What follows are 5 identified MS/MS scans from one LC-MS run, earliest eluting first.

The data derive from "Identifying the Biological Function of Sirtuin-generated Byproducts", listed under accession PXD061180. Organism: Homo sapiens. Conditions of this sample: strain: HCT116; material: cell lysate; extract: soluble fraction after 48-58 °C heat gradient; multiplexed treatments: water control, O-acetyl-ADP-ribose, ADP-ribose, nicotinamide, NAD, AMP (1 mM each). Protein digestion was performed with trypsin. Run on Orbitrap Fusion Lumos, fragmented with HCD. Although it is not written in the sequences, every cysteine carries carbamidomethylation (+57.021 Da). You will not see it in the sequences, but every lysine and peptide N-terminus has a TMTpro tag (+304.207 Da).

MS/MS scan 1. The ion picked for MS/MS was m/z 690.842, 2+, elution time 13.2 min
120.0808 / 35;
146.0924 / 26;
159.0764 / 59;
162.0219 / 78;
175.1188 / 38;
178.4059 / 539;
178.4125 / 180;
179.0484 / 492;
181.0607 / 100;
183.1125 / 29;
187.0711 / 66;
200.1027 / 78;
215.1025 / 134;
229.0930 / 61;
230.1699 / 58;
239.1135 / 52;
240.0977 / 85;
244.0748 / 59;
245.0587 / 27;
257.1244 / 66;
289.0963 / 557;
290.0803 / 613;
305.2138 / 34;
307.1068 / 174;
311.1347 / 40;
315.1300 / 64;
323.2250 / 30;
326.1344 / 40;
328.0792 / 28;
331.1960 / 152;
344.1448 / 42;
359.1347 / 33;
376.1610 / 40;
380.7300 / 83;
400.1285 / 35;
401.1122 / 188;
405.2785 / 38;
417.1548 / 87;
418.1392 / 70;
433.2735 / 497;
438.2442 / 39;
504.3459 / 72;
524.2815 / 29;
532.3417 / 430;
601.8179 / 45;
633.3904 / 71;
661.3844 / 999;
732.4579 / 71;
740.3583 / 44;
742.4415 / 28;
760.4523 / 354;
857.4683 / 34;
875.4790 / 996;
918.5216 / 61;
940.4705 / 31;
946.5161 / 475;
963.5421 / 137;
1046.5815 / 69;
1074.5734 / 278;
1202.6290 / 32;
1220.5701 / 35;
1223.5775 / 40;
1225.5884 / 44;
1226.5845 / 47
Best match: QVEVDAQQC, 99%
Ions assigned:
120.0808 / 35 ?;
146.0924 / 26 ?;
159.0764 / 59 int. DA-CO;
162.0219 / 78 ?;
175.1188 / 38 ?;
178.4059 / 539 ?;
178.4125 / 180 ?;
179.0484 / 492 y_1;
181.0607 / 100 ?;
183.1125 / 29 ?;
187.0711 / 66 int. DA;
200.1027 / 78 int. AQ;
215.1025 / 134 int. VD;
229.0930 / 61 ?;
230.1699 / 58 ?;
239.1135 / 52 ?;
240.0977 / 85 ?;
244.0748 / 59 ?;
245.0587 / 27 ?;
257.1244 / 66 int. QQ;
289.0963 / 557 y_2-H2O;
290.0803 / 613 y_2-NH3;
305.2138 / 34 tag ion;
307.1068 / 174 y_2;
311.1347 / 40 ?;
315.1300 / 64 int. DAQ;
323.2250 / 30 ?;
326.1344 / 40 int. EVD-H2O;
328.0792 / 28 ?;
331.1960 / 152 ?;
344.1448 / 42 int. EVD;
359.1347 / 33 ?;
376.1610 / 40 ?;
380.7300 / 83 ?;
400.1285 / 35 ?;
401.1122 / 188 ?;
405.2785 / 38 a_1;
417.1548 / 87 y_3-H2O;
418.1392 / 70 y_3-NH3;
433.2735 / 497 b_1;
438.2442 / 39 ?;
504.3459 / 72 a_2;
524.2815 / 29 ?;
532.3417 / 430 b_2;
601.8179 / 45 ?;
633.3904 / 71 a_3;
661.3844 / 999 b_3;
732.4579 / 71 a_4;
740.3583 / 44 ?;
742.4415 / 28 b_4-H2O;
760.4523 / 354 b_4;
857.4683 / 34 b_5-H2O;
875.4790 / 996 b_5;
918.5216 / 61 a_6;
940.4705 / 31 ?;
946.5161 / 475 b_6;
963.5421 / 137 ?;
1046.5815 / 69 a_7;
1074.5734 / 278 b_7;
1202.6290 / 32 b_8;
1220.5701 / 35 ?;
1223.5775 / 40 ?;
1225.5884 / 44 ?;
1226.5845 / 47 ?

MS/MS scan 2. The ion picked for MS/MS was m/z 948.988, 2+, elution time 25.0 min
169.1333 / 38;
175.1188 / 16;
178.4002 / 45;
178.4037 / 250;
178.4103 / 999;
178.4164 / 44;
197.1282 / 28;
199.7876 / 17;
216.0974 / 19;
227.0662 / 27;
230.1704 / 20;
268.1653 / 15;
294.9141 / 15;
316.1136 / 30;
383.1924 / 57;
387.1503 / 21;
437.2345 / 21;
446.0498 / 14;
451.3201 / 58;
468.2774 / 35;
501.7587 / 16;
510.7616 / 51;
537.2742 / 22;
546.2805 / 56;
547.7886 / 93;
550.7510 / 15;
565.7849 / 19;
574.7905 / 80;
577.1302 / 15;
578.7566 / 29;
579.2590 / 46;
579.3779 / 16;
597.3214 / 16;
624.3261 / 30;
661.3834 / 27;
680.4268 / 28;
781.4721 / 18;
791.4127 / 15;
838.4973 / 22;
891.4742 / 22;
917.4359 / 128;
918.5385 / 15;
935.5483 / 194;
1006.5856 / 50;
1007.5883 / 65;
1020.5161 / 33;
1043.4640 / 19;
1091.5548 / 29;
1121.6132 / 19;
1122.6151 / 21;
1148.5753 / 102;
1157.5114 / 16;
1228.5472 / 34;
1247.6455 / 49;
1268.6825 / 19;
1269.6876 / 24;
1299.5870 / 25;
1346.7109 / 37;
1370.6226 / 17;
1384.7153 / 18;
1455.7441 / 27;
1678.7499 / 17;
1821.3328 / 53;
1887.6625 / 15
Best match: QVETEEAGVVTTATAS, 90%
Ions assigned:
169.1333 / 38 ?;
175.1188 / 16 ?;
178.4002 / 45 ?;
178.4037 / 250 ?;
178.4103 / 999 ?;
178.4164 / 44 ?;
197.1282 / 28 ?;
199.7876 / 17 ?;
216.0974 / 19 ?;
227.0662 / 27 ?;
230.1704 / 20 ?;
268.1653 / 15 ?;
294.9141 / 15 ?;
316.1136 / 30 ?;
383.1924 / 57 ?;
387.1503 / 21 ?;
437.2345 / 21 ?;
446.0498 / 14 ?;
451.3201 / 58 ?;
468.2774 / 35 ?;
501.7587 / 16 ?;
510.7616 / 51 ?;
537.2742 / 22 ?;
546.2805 / 56 ?;
547.7886 / 93 ?;
550.7510 / 15 ?;
565.7849 / 19 ?;
574.7905 / 80 ?;
577.1302 / 15 ?;
578.7566 / 29 ?;
579.2590 / 46 ?;
579.3779 / 16 ?;
597.3214 / 16 ?;
624.3261 / 30 ?;
661.3834 / 27 b_3;
680.4268 / 28 ?;
781.4721 / 18 ?;
791.4127 / 15 ?;
838.4973 / 22 ?;
891.4742 / 22 b_5;
917.4359 / 128 ?;
918.5385 / 15 ?;
935.5483 / 194 ?;
1006.5856 / 50 ?;
1007.5883 / 65 ?;
1020.5161 / 33 b_6;
1043.4640 / 19 ?;
1091.5548 / 29 b_7;
1121.6132 / 19 ?;
1122.6151 / 21 ?;
1148.5753 / 102 b_8;
1157.5114 / 16 ?;
1228.5472 / 34 ?;
1247.6455 / 49 b_9;
1268.6825 / 19 ?;
1269.6876 / 24 ?;
1299.5870 / 25 ?;
1346.7109 / 37 b_10;
1370.6226 / 17 ?;
1384.7153 / 18 ?;
1455.7441 / 27 ?;
1678.7499 / 17 ?;
1821.3328 / 53 ?;
1887.6625 / 15 ?

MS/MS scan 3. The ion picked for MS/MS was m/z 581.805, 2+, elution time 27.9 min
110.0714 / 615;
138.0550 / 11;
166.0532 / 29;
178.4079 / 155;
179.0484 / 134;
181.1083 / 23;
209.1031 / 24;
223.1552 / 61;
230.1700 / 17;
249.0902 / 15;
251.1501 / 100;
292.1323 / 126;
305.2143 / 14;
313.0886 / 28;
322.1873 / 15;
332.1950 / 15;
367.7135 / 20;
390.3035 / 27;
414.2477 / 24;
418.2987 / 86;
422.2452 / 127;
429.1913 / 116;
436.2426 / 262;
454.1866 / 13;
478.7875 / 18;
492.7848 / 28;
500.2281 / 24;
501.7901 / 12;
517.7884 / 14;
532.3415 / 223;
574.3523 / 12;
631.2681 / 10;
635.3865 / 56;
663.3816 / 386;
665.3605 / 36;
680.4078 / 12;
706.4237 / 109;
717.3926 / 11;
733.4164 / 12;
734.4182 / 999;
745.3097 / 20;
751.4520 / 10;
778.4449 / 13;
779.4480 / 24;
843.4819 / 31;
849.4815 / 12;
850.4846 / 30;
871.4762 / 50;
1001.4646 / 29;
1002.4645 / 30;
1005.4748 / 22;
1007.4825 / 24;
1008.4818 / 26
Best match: INMAHLC, 99%
Ions assigned:
110.0714 / 615 immonium H;
138.0550 / 11 ?;
166.0532 / 29 ?;
178.4079 / 155 ?;
179.0484 / 134 y_1;
181.1083 / 23 int. AH-CO;
209.1031 / 24 int. AH;
223.1552 / 61 int. HL-CO;
230.1700 / 17 ?;
249.0902 / 15 ?;
251.1501 / 100 int. HL;
292.1323 / 126 y_2;
305.2143 / 14 tag ion;
313.0886 / 28 ?;
322.1873 / 15 int. AHL;
332.1950 / 15 ?;
367.7135 / 20 ?;
390.3035 / 27 a_1;
414.2477 / 24 ?;
418.2987 / 86 b_1;
422.2452 / 127 ?;
429.1913 / 116 y_3;
436.2426 / 262 b_5++;
454.1866 / 13 int. NMAH;
478.7875 / 18 ?;
492.7848 / 28 b_6++;
500.2281 / 24 y_4;
501.7901 / 12 ?;
517.7884 / 14 ?;
532.3415 / 223 b_2;
574.3523 / 12 ?;
631.2681 / 10 y_5;
635.3865 / 56 a_3;
663.3816 / 386 b_3;
665.3605 / 36 ?;
680.4078 / 12 ?;
706.4237 / 109 a_4;
717.3926 / 11 b_4-NH3;
733.4164 / 12 ?;
734.4182 / 999 b_4;
745.3097 / 20 y_6;
751.4520 / 10 ?;
778.4449 / 13 ?;
779.4480 / 24 ?;
843.4819 / 31 a_5;
849.4815 / 12 ?;
850.4846 / 30 ?;
871.4762 / 50 b_5;
1001.4646 / 29 ?;
1002.4645 / 30 ?;
1005.4748 / 22 ?;
1007.4825 / 24 ?;
1008.4818 / 26 ?

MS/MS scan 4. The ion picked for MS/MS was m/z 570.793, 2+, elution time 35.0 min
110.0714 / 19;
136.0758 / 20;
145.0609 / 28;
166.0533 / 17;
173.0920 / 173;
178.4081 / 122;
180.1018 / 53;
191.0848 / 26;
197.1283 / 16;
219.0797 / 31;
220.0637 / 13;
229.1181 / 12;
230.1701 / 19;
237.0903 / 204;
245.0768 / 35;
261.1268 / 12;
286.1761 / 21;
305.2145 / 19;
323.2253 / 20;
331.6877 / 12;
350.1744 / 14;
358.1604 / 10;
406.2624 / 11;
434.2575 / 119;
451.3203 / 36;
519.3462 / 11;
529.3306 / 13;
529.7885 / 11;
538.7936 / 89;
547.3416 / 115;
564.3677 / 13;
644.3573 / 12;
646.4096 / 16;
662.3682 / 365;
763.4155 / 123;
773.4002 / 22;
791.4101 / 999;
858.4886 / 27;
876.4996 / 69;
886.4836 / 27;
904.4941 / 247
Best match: ELDELM(+15.99)A, 99%
Ions assigned:
110.0714 / 19 ?;
136.0758 / 20 ?;
145.0609 / 28 ?;
166.0533 / 17 ?;
173.0920 / 173 y_2-CH4SO;
178.4081 / 122 ?;
180.1018 / 53 ?;
191.0848 / 26 ?;
197.1283 / 16 ?;
219.0797 / 31 y_2-H2O;
220.0637 / 13 ?;
229.1181 / 12 int. LD;
230.1701 / 19 ?;
237.0903 / 204 y_2;
245.0768 / 35 int. DE;
261.1268 / 12 int. LM(+15.99);
286.1761 / 21 y_3-CH4SO;
305.2145 / 19 tag ion;
323.2253 / 20 ?;
331.6877 / 12 ?;
350.1744 / 14 y_3;
358.1604 / 10 int. LDE;
406.2624 / 11 a_1;
434.2575 / 119 b_1;
451.3203 / 36 ?;
519.3462 / 11 a_2;
529.3306 / 13 b_2-H2O;
529.7885 / 11 ?;
538.7936 / 89 precursor-CH4SO++;
547.3416 / 115 b_2;
564.3677 / 13 ?;
644.3573 / 12 b_3-H2O;
646.4096 / 16 ?;
662.3682 / 365 b_3;
763.4155 / 123 a_4;
773.4002 / 22 b_4-H2O;
791.4101 / 999 b_4;
858.4886 / 27 ?;
876.4996 / 69 a_5;
886.4836 / 27 b_5-H2O;
904.4941 / 247 b_5

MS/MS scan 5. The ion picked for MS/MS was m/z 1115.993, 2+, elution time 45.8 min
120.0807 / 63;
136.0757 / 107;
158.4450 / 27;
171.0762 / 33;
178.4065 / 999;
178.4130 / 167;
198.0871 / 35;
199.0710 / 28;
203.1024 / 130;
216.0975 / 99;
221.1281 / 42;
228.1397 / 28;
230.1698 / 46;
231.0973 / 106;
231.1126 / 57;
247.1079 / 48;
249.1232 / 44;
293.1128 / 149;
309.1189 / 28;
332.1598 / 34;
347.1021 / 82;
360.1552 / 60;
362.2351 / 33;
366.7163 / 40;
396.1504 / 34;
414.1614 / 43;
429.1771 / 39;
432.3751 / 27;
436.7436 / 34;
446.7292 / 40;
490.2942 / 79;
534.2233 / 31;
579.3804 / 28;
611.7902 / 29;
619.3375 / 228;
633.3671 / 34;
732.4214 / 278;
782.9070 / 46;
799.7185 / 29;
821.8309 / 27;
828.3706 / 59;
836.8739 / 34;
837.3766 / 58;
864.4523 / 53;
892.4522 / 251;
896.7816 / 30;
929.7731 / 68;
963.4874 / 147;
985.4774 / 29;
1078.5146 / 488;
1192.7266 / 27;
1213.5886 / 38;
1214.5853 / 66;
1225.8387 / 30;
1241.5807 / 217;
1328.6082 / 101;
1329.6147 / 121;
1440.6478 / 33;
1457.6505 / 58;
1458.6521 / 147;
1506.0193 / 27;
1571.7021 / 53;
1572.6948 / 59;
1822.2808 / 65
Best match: GQELCADYSENTFTEY, 99%
Ions assigned:
120.0807 / 63 immonium F;
136.0757 / 107 immonium Y;
158.4450 / 27 ?;
171.0762 / 33 ?;
178.4065 / 999 ?;
178.4130 / 167 ?;
198.0871 / 35 ?;
199.0710 / 28 ?;
203.1024 / 130 ?;
216.0975 / 99 ?;
221.1281 / 42 ?;
228.1397 / 28 ?;
230.1698 / 46 ?;
231.0973 / 106 ?;
231.1126 / 57 ?;
247.1079 / 48 ?;
249.1232 / 44 ?;
293.1128 / 149 y_2-H2O;
309.1189 / 28 ?;
332.1598 / 34 ?;
347.1021 / 82 int. CAD;
360.1552 / 60 ?;
362.2351 / 33 b_1;
366.7163 / 40 ?;
396.1504 / 34 ?;
414.1614 / 43 ?;
429.1771 / 39 ?;
432.3751 / 27 ?;
436.7436 / 34 ?;
446.7292 / 40 ?;
490.2942 / 79 b_2;
534.2233 / 31 ?;
579.3804 / 28 ?;
611.7902 / 29 ?;
619.3375 / 228 b_3;
633.3671 / 34 ?;
732.4214 / 278 b_4;
782.9070 / 46 ?;
799.7185 / 29 ?;
821.8309 / 27 ?;
828.3706 / 59 ?;
836.8739 / 34 ?;
837.3766 / 58 ?;
864.4523 / 53 a_5;
892.4522 / 251 b_5;
896.7816 / 30 ?;
929.7731 / 68 ?;
963.4874 / 147 b_6;
985.4774 / 29 ?;
1078.5146 / 488 b_7;
1192.7266 / 27 ?;
1213.5886 / 38 a_8;
1214.5853 / 66 ?;
1225.8387 / 30 ?;
1241.5807 / 217 b_8;
1328.6082 / 101 b_9;
1329.6147 / 121 b_9 isotope;
1440.6478 / 33 ?;
1457.6505 / 58 b_10;
1458.6521 / 147 ?;
1506.0193 / 27 ?;
1571.7021 / 53 b_11;
1572.6948 / 59 b_11 isotope;
1822.2808 / 65 ?